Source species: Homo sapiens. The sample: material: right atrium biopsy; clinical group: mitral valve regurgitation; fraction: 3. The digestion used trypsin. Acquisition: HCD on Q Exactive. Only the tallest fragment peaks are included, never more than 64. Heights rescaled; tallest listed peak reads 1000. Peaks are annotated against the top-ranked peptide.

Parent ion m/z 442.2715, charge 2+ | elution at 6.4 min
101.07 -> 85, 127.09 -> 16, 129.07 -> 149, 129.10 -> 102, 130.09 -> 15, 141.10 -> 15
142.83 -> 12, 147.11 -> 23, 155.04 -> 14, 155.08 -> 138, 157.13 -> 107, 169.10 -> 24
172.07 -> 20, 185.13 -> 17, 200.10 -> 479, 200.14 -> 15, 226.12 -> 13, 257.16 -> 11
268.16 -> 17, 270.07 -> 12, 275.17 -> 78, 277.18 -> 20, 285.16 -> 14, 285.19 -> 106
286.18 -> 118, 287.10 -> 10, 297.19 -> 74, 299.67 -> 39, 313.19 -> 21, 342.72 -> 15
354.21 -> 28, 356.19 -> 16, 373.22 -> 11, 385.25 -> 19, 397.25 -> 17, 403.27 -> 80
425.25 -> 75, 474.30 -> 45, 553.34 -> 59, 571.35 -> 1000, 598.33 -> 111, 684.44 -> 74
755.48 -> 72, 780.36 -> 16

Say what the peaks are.
147.11 y1, 275.17 y3, 403.27 y4, 474.30 y5, 571.35 y6, 286.18 y6++, 684.44 y7, 342.72 y7++, 755.48 y8, 129.07 b2, 200.10 b3, 313.19 b4, 129.10 y1-H2O, 130.09 y1-NH3, 200.14 y2-H2O, 257.16 y3-H2O, 385.25 y4-H2O, 101.07 a2, 285.19 a4, 141.10 int. PA-CO, 157.13 int. AI-CO, 169.10 int. PA, 185.13 int. AI, 297.19 int. PAK, 354.21 int. PAKG, 425.25 int. PAKGA

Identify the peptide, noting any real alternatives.
1) GAAIPAKGAK (0.99)

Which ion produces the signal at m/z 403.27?
The annotation at m/z 403.27 is y4, which stands for the last 4 residues (KGAK), charge 1+.

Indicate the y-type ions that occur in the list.
y1, y3, y4, y5, y6, y7 and y8.

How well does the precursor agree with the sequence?
Error in ppm: -0.3 (calculated m/z 442.2716).